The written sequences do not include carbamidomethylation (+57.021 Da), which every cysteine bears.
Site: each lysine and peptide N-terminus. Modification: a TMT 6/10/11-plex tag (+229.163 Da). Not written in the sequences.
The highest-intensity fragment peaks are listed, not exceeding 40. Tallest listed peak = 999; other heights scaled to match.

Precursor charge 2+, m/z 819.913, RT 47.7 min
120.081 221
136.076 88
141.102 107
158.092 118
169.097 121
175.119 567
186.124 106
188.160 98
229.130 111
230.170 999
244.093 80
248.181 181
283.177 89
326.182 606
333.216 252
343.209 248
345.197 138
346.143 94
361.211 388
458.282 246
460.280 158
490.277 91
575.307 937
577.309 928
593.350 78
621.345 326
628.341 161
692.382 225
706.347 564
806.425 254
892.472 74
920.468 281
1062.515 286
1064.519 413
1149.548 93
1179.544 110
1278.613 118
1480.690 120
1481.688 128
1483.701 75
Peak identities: 175.12 y1 +R; 343.21 y3 +PA; 490.28 y4 +F; 577.31 y5 +S; 1064.52 y9; 1179.54 y10 +D; 1278.61 y11 +V; 361.21 b1 +M; 460.28 b2 +V; 575.31 b3 +D; 706.35 b4 +M; 1062.52 b7 +LQD; 1149.55 b8 +S; 158.09 y1-NH3; 229.13 y2-NH3; 326.18 y3-NH3; 333.22 a1; 141.10 internal PA-CO; 169.10 internal PA; 244.09 internal QD; 346.14 internal VDM; 120.08 imm. F; 230.17 whole tag
Call: MVDMLQDSFPAR
Match probability: 99%
Modified residues: only the fixed ones | Monoisotopic mass: 1637.8108 Da | Explained intensity: 74% | Bonds covered: 8 of 11 | Taxon: Rattus norvegicus | Order not shown by the fragments: L5-D7, P10-A11

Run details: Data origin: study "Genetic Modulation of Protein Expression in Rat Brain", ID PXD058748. The sample was sourced from Rattus norvegicus. Sample conditions: material: whole brain. The peptides come from proteins digested with trypsin. Which instrument and fragmentation? Orbitrap Fusion and HCD.